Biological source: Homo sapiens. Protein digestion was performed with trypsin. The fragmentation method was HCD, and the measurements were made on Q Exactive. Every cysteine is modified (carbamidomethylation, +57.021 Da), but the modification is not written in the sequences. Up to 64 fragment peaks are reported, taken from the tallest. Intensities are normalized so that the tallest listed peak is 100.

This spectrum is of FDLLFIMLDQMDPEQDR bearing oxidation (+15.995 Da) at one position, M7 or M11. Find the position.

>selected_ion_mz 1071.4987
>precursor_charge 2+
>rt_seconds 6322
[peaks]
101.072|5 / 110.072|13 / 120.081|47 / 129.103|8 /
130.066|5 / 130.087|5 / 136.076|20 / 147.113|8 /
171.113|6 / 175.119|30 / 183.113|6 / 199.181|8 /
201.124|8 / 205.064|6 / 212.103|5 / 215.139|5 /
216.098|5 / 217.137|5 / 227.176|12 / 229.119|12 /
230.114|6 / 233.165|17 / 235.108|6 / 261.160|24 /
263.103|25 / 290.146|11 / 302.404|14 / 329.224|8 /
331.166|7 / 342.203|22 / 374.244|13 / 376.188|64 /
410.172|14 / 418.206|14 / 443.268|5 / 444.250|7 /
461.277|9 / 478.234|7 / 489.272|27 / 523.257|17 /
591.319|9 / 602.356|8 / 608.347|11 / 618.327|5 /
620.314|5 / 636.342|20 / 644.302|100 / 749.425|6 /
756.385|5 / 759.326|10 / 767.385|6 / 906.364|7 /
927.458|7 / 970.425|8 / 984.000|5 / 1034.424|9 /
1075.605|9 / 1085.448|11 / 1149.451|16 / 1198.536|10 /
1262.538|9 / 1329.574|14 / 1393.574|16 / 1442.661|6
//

The ions y8 at 1034.424, y9 at 1149.451 and y10 at 1262.538 fit M11 and not M7. M11 bears the modification, and the peptide is FDLLFIMLDQM[Oxidation]DPEQDR.

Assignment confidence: almost certain
Fragment ions: y5 = 644.302, b3 = 376.188, imm. F = 120.081, y1 = 175.119, b4 = 489.272, b2 = 263.103, int. LF = 261.160, int. DLL = 342.203, b5 = 636.342, int. LF-CO = 233.165, y9 = 1149.451, y11 = 1393.574, y11-CH4SO = 1329.574, y3 = 418.206, int. LLF = 374.244, int. LL = 227.176, int. DL = 229.119, y2 = 290.146, a5 = 608.347, y9-CH4SO = 1085.448, y6 = 759.326, y10-CH4SO = 1198.536, a4 = 461.277, y10 = 1262.538, y8 = 1034.424, int. LL-CO = 199.181, int. DL-CO = 201.124, y8-CH4SO = 970.425, y7 = 906.364, a2 = 235.108, b6 = 749.425, y12-CH4SO = 1442.661, imm. Q = 101.072, b5-H2O = 618.327